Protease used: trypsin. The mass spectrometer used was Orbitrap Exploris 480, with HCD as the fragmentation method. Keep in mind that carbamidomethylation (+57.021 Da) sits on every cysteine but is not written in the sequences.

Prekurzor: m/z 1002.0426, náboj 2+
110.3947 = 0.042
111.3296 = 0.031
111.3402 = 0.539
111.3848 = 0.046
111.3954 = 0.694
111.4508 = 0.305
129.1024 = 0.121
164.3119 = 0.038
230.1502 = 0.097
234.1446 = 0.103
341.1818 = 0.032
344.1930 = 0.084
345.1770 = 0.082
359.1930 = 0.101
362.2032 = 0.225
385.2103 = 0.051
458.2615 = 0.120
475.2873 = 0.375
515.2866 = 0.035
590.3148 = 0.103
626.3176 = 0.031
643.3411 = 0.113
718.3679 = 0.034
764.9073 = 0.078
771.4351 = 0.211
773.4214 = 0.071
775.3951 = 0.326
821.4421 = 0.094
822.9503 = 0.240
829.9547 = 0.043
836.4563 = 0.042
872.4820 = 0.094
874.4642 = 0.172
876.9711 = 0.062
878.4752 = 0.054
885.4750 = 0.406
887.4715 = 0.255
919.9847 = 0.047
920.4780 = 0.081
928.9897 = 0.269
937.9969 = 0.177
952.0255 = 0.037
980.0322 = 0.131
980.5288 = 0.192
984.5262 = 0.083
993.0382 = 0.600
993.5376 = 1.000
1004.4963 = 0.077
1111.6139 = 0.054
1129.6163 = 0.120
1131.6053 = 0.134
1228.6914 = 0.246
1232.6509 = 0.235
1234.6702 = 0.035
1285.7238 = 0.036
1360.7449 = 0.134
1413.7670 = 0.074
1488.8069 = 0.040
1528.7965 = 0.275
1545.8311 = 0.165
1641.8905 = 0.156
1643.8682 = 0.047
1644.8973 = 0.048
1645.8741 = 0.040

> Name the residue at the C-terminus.
The residue is lysine (K).

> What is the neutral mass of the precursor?
First m/z − 1.00728, then × 2: 2002.071 Da.

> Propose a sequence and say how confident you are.
TKEVGQKTKEVGQDIQSK
How sure: high

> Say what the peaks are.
[(129.1024, "y1-H2O"), (230.1502, "b2"), (234.1446, "y2"), (341.1818, "b3-H2O"), (344.1930, "y3-H2O"), (345.1770, "y3-NH3"), (359.1930, "b3"), (362.2032, "y3"), (458.2615, "b4"), (475.2873, "y4"), (515.2866, "b5"), (590.3148, "y5"), (626.3176, "b6-NH3"), (643.3411, "b6"), (718.3679, "y6"), (764.9073, "b14++"), (771.4351, "b7"), (773.4214, "y14++"), (775.3951, "y7"), (821.4421, "b15++"), (822.9503, "y15++"), (872.4820, "b8"), (874.4642, "y8"), (878.4752, "y16-H2O++"), (885.4750, "b16++"), (887.4715, "y16++"), (919.9847, "b17-H2O++"), (920.4780, "b17-NH3++"), (928.9897, "b17++"), (993.0382, "p-H2O++"), (993.5376, "p-NH3++"), (1111.6139, "b10-H2O"), (1129.6163, "b10"), (1131.6053, "y10"), (1228.6914, "b11"), (1232.6509, "y11"), (1285.7238, "b12"), (1360.7449, "y12"), (1413.7670, "b13"), (1488.8069, "y13"), (1528.7965, "b14"), (1545.8311, "y14"), (1641.8905, "b15"), (1644.8973, "y15")]

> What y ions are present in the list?
y2, y3, y4, y5, y6, y7, y8, y10, y11, y12, y13, y14, y15 and y16.